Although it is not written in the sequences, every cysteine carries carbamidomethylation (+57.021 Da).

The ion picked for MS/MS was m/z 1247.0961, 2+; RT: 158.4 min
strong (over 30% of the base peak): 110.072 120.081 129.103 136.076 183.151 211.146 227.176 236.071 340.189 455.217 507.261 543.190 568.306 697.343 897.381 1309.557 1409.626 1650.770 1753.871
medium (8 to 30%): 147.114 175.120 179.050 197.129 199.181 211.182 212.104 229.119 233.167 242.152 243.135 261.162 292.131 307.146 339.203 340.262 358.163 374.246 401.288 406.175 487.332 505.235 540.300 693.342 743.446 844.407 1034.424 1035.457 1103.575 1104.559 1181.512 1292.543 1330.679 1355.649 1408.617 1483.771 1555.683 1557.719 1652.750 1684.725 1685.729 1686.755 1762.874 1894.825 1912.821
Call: AGLPLEDLEFVQFHPSGIYGSGC
Posterior probability: 99%
Chemical formula: C113H165N27O35S; Calculated mass: 2492.1682 Da; Mass error: +3.8 ppm; Source protein: Succinate dehydrogenase [ubiquinone] flavoprotein subunit, mitochondrial (SDH12, Q5A1E8); Location: 276-298; Protein's organism: Candida albicans; Precursor neutral mass: 2492.178 Da; Peptide ends: one end was not made by the enzyme; Order taken from the database: A1-L3, L5-E6, D7-L8, P15-I18, Y19-S21
What each peak is: 110.072 -> Imm-H, 120.081 -> Imm-F, 136.076 -> Imm-Y, 179.050 -> y1+, 236.071 -> y2+, 242.152 -> b3+, 339.203 -> b4+, 340.189 -> PLE internal, 358.163 -> LED internal, 455.217 -> PLED internal, 543.190 -> y5+, 697.343 -> PLEDLE internal, 897.381 -> y9+, 1034.424 -> y10+, 1181.512 -> y11+, 1292.543 -> y12-NH3+, 1309.557 -> y12+, 1408.617 -> y13+, 1555.683 -> y14+, 1684.725 -> y15+, 1685.729 -> y15+ isotope, 1762.874 -> b16-H2O+, 1894.825 -> y17-H2O+, 1912.821 -> y17+

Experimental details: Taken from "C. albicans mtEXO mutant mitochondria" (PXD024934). Sample species: Candida albicans. Recorded for this sample: material: isolated mitochondria; extract: FASP trypsin digest. Digestion: trypsin. The instrument was LTQ Orbitrap Elite, and the fragmentation method was HCD.